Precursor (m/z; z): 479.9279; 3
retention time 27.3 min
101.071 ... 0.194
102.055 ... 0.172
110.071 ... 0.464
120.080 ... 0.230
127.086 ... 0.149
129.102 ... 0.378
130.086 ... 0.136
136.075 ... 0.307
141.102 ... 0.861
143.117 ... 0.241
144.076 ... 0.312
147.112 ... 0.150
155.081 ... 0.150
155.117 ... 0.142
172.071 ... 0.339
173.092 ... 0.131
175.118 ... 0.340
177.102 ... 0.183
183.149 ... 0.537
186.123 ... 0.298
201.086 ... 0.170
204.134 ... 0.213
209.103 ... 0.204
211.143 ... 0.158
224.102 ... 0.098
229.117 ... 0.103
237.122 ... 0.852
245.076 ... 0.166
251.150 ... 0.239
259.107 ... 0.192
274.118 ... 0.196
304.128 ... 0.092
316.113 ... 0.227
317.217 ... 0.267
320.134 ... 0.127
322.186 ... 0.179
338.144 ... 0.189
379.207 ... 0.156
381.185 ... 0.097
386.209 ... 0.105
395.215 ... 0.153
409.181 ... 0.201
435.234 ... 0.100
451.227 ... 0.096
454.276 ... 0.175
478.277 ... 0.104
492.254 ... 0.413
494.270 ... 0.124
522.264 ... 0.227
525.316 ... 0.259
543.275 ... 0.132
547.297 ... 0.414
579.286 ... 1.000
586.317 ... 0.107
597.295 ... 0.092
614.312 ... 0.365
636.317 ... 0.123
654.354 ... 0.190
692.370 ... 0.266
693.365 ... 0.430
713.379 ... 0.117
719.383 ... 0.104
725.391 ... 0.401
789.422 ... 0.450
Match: (+57.02)-KLDEAVAEAHLGK - moderate
Precursor neutral mass: 1436.762 Da
Interpreted peaks: [(147.112, "y1"), (204.134, "y2"), (317.217, "y3"), (454.276, "y4"), (525.316, "y5"), (654.354, "y6"), (725.391, "y7"), (186.123, "b1"), (543.275, "b4"), (614.312, "b5"), (713.379, "b6"), (129.102, "y1-H2O"), (130.086, "y1-NH3"), (141.102, "b2-H2O^2"), (586.317, "a5"), (719.383, "p^2"), (316.113, "internal DEA"), (320.134, "internal EAH-H2O"), (322.186, "internal AHL"), (338.144, "internal EAH"), (379.207, "internal AHLG"), (409.181, "internal AEAH"), (451.227, "internal EAHL"), (102.055, "imm. E"), (110.071, "imm. H")]

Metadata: Runs compare knockout and wild-type samples across two acquisition batches. The later batch pairs liver and lung samples from individual knockout and wild-type animals; the earlier batch splits samples into H and L groups. Proteolytic enzyme: trypsin. Fragmented using HCD.